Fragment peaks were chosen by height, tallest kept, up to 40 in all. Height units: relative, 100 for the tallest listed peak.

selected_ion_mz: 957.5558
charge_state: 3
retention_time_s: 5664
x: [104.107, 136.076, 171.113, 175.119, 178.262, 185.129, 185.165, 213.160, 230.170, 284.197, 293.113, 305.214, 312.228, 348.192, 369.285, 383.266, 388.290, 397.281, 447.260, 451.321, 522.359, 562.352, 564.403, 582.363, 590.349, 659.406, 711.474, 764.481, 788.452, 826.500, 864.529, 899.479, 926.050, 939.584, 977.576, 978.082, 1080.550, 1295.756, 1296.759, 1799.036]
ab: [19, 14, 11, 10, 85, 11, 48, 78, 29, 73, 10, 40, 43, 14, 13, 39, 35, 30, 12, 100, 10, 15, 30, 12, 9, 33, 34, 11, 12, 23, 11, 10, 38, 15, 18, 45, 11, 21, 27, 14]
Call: VLVALYEEPEK(tmtpro)PTSALDFLK(tmtpro)
Confidence: 0.99
Monoisotopic mass: 2869.6338 Da
Error: +4.1 ppm
Cleavages seen: 13 of 19
Protein: c-Myc-binding protein (Mycbp, Q9EQS3)
Residues: 30-49
Marked peaks:
immonium Y	136.076
internal VA	171.113
internal AL	185.129
a2	185.165
b2	213.160
internal LVA	284.197
internal YE	293.113
whole tag	305.214
b3	312.228
internal ALY	348.192
b4	383.266
internal LVAL	397.281
internal VALY	447.260
y1	451.321
internal EK(tmtpro)	562.352
y2	564.403
b6	659.406
y3	711.474
b7	788.452
y4	826.500
y10^2+	864.529
b8-18	899.479
y5	939.584
y12^2+	977.576
y9	1295.756
y9 iso1	1296.759

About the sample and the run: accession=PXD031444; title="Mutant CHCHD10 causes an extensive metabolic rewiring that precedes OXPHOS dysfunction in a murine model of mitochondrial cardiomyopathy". The material is from Mus musculus. Conditions of this sample: material: heart. Digestion enzyme: trypsin. Fragmentation: HCD; instrument: Orbitrap Fusion Lumos.